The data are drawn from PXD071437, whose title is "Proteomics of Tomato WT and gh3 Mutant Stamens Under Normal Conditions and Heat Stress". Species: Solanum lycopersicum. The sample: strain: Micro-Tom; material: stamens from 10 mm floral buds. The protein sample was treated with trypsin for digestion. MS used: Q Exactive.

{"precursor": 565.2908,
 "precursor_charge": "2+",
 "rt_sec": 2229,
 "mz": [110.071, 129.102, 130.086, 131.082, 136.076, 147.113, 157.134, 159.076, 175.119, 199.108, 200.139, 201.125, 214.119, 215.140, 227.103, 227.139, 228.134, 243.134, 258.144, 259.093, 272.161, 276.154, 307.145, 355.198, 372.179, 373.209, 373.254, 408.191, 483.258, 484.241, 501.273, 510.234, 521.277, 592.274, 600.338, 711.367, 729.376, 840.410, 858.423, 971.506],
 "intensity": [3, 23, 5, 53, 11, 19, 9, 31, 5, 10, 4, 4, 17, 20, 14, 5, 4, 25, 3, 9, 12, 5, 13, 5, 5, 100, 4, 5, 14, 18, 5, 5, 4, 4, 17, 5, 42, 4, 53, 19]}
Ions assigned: 147.113 [y1 +K], 276.154 [y2 +E], 373.209 [y3 +P], 501.273 [y4 +Q], 600.338 [y5 +V], 729.376 [y6 +E], 858.423 [y7 +E], 971.506 [y8 +L], 159.076 [b2 +SA], 272.161 [b3 +L], 129.102 [y1-H2O], 130.086 [y1-NH3], 258.144 [y2-H2O], 355.198 [y3-H2O], 483.258 [y4-H2O], 484.241 [y4-NH3], 711.367 [y6-H2O], 840.410 [y7-H2O], 131.082 [a2], 199.108 [int(PE-CO)], 200.139 [int(VQ-CO)], 215.140 [int(LE-CO)], 227.103 [int(PE)], 228.134 [int(VQ)], 243.134 [int(LE)], 259.093 [int(EE)], 372.179 [int(LEE)]
Interpretation: SALEEVQPEK (very high)
Calculated mass: 1128.5663 Da
Precursor error: +0.7 ppm
Bonds covered: 8 of 9
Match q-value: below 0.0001
Protein: oligopeptidase A (LOC101254150, A0A3Q7FYP5)
Protein positions: 196-205
Residues whose order the peaks leave open: S1-A2